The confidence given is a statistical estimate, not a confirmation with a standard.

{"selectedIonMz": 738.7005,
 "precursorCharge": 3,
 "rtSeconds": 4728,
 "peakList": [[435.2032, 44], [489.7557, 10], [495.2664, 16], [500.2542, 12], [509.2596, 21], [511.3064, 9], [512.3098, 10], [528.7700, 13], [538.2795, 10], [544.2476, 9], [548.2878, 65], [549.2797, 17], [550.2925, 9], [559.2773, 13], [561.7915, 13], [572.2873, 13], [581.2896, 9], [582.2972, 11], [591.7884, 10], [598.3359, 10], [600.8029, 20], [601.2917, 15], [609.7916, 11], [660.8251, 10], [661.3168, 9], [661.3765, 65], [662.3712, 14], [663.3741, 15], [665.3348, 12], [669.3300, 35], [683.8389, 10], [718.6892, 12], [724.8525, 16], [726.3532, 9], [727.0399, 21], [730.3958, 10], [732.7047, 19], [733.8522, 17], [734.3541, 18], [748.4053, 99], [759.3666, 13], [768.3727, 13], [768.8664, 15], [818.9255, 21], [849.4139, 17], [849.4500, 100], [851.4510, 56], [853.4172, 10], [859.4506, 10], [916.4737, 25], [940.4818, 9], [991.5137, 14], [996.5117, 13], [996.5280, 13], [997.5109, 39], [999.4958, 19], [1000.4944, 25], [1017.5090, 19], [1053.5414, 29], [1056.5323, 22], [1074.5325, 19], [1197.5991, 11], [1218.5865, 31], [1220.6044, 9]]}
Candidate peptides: {"LIFHSFGGGTGSGFTSLLMER": "99%"}
Modifications: none | Chemical formula: C100H152N26O29S | Mass error: -6.4 ppm | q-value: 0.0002 | Specificity: one end was not made by the enzyme
Peaks accounted for:
y3: 435.2032
y4: 548.2878
y5: 661.3765
y6: 748.4053
y7: 849.4500
y8: 996.5117
y9: 1053.5414
y11: 1197.5991
b4: 511.3064
b5: 598.3359
b8: 859.4506
b9: 916.4737
b10: 1017.5090
b10^2+: 509.2596
b11: 1074.5325
b12^2+: 581.2896
b13: 1218.5865
b13^2+: 609.7916
b15^2+: 733.8522
y6-H2O: 730.3958
y8-H2O^2+: 489.7557
y10-H2O^2+: 561.7915
y13-H2O^2+: 669.3300
y15-H2O^2+: 726.3532
b10-H2O: 999.4958
b10-H2O^2+: 500.2542
b11-H2O: 1056.5323
b11-H2O^2+: 528.7700
b12-H2O^2+: 572.2873
b13-H2O^2+: 600.8029
b15-H2O^2+: 724.8525
b16-H2O^2+: 768.3727
precursor-H2O^3+: 732.7047
b15^2+ isotope: 734.3541

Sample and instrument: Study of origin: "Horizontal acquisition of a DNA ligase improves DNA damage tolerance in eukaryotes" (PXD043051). Derived from Adineta vaga. Sample conditions: material: whole animal soluble protein extract. The proteins had been digested by trypsin. Acquisition instrument: timsTOF Pro.